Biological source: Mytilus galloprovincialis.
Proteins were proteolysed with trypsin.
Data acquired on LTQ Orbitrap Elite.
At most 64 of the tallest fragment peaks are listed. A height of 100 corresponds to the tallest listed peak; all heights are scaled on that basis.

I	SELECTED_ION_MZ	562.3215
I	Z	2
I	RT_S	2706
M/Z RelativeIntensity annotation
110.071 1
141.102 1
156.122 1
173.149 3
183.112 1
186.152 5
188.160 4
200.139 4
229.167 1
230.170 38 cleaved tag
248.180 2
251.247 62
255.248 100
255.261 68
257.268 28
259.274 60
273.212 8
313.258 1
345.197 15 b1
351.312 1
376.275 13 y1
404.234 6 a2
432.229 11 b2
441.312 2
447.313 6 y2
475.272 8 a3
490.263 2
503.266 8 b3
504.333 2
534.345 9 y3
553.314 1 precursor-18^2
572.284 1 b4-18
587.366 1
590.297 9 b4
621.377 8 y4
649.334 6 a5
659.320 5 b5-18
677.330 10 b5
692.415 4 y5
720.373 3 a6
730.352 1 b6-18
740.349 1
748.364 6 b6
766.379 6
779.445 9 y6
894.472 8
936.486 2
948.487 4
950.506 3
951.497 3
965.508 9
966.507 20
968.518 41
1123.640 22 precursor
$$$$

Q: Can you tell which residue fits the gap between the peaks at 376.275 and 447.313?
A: Gap: 71.038 | Match: alanine (A) | Residue mass: 71.037

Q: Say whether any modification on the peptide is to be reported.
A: Yes, the peptide carries a TMT 6/10/11-plex tag on the N-terminus and a TMT 6/10/11-plex tag on K7.

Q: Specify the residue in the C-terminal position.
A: Lysine, symbol K.

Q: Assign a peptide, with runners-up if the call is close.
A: [TMT6plex]-DSASSAK[TMT6plex] [0.99]

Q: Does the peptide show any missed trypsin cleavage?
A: No, none.